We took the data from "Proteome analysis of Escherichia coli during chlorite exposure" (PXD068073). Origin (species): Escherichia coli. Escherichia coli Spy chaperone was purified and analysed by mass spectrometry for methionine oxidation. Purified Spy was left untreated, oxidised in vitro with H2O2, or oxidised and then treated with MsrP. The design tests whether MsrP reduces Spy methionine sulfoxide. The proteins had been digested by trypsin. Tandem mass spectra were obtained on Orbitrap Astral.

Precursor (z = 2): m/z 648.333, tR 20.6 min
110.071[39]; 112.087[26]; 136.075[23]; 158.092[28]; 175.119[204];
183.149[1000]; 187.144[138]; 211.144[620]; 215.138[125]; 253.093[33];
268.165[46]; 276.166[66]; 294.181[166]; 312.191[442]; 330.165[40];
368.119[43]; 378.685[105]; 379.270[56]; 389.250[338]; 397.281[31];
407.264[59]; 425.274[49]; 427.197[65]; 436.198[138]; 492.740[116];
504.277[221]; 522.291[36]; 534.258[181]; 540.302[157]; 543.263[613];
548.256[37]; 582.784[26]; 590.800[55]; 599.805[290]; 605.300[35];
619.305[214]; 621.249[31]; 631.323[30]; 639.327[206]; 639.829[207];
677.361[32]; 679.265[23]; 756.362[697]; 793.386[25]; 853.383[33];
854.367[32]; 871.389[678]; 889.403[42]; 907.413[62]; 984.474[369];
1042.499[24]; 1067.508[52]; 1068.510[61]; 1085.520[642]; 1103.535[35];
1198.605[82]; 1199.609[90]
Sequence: PLTLDHDDLTR (0.99)
Intensity explained: 96% | Protein match: Protein-methionine-sulfoxide reductase catalytic subunit MsrP (msrP, Q8XB74) | Position in protein: 123-133 | Taxon: Escherichia coli | Precursor neutral mass: 1294.651 Da | Order not fixed by the main ion series: none
Explained peaks: 175.119 y1; 276.166 y2; 389.250 y3; 504.277 y4; 619.305 y5; 756.362 y6; 378.685 y6^2; 871.389 y7; 436.198 y7^2; 984.474 y8; 492.740 y8^2; 1085.520 y9; 543.263 y9^2; 1198.605 y10; 599.805 y10^2; 211.144 b2; 312.191 b3; 425.274 b4; 540.302 b5; 677.361 b6; 907.413 b8; 158.092 y1-NH3; 853.383 y7-H2O; 854.367 y7-NH3; 427.197 y7-H2O^2; 1067.508 y9-H2O; 534.258 y9-H2O^2; 590.800 y10-H2O^2; 294.181 b3-H2O; 407.264 b4-H2O; 522.291 b5-H2O; 889.403 b8-H2O; 1103.535 b10-H2O; 183.149 a2; 397.281 a4; 639.327 p-H2O^2; 187.144 int(LT-CO); 215.138 int(LT); 253.093 int(DH); 330.165 int(TLD); 368.119 int(DHD); 110.071 imm H; 112.087 imm R-NH3; 639.829 p-H2O^2 isotope; 1068.510 y9-H2O isotope; 1199.609 y10 isotope